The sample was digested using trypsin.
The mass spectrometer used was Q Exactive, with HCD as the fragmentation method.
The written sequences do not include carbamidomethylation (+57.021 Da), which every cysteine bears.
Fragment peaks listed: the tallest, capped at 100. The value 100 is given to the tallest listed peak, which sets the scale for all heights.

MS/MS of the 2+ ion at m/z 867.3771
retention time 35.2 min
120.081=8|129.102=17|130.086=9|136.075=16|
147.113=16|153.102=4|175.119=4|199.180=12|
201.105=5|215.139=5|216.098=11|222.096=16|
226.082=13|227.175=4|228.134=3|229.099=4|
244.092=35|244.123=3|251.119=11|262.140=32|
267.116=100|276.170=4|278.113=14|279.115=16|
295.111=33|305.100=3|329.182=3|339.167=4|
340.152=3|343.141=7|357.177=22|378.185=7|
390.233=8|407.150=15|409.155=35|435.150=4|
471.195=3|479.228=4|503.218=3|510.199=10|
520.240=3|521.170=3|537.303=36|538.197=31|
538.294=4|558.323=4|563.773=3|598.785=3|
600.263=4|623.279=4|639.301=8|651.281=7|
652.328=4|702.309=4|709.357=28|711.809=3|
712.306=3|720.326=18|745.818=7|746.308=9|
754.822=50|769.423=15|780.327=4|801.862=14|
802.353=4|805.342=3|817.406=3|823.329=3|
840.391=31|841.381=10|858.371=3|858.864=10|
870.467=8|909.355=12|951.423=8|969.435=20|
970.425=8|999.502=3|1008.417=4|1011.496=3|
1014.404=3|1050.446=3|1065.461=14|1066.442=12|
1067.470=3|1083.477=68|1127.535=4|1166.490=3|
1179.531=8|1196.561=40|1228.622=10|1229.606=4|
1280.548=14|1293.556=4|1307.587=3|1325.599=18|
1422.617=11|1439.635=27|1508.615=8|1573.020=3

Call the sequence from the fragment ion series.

The precursor is at m/z 867.3771, its charge is 2+, and its neutral mass is 1732.740 Da.

Starting from water plus a proton (19.018), the y series reads from the C-terminus:
y1 147.113: +128.095 = K
y2 262.140: +115.027 = D
y3 390.233: +128.093 = K
y4 537.303: +147.070 = F
y5 652.328: +115.025 = D
y6 709.357: +57.029 = G
y7 840.391: +131.034 = M
y8 969.435: +129.044 = E
y9 1083.477: +114.042 = N
y10 1196.561: +113.084 = L/I
y11 1325.599: +129.038 = E
y12 1439.635: +114.036 = N
Subtracting the last y ion from MH+: 294.11 = maybe F + M(+15.99), or M + Y; order not shown

b series from the N-terminal end, starting value H+ (1.007):
b2 295.111: +294.104 = maybe F + M(+15.99), or M + Y; order not shown
b3 409.155: +114.044 = N
b4 538.197: +129.042 = E
b5 651.281: +113.084 = L/I

These steps get as far as {294.104}NELNEMGDFKDK, leaving the gaps open. Read L as L or I.

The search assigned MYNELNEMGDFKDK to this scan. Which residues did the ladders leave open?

294.104 = MY (calculated 294.104)
Total: 1732.744 Da calculated, 1732.740 Da from the precursor.

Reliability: very strong, 99%
Matched peaks:
120.081  immonium F
129.102  y(1)-H2O
130.086  y(1)-NH3
136.075  immonium Y
147.113  y(1)
216.098  int(NE-CO)
226.082  int(NE-H2O)
228.134  int(LN)
244.092  int(NE)
262.140  y(2)
267.116  a(2)
276.170  int(FK)
278.113  int(YN)
295.111  b(2)
339.167  int(NEL-H2O)
357.177  int(NEL)
390.233  y(3)
409.155  b(3)
510.199  a(4)
520.240  int(YNEL)
521.170  b(4)-NH3
537.303  y(4)
538.197  b(4)
598.785  y(10)²⁺
651.281  b(5)
652.328  y(5)
709.357  y(6)
711.809  y(12)-NH3²⁺
712.306  y(12)-NH3²⁺ isotope
720.326  y(12)²⁺
801.862  y(13)²⁺
840.391  y(7)
858.371  precursor-H2O²⁺
858.864  precursor-NH3²⁺
951.423  y(8)-H2O
969.435  y(8)
1065.461  y(9)-H2O
1066.442  y(9)-NH3
1083.477  y(9)
1179.531  y(10)-NH3
1196.561  y(10)
1307.587  y(11)-H2O
1325.599  y(11)
1422.617  y(12)-NH3
1439.635  y(12)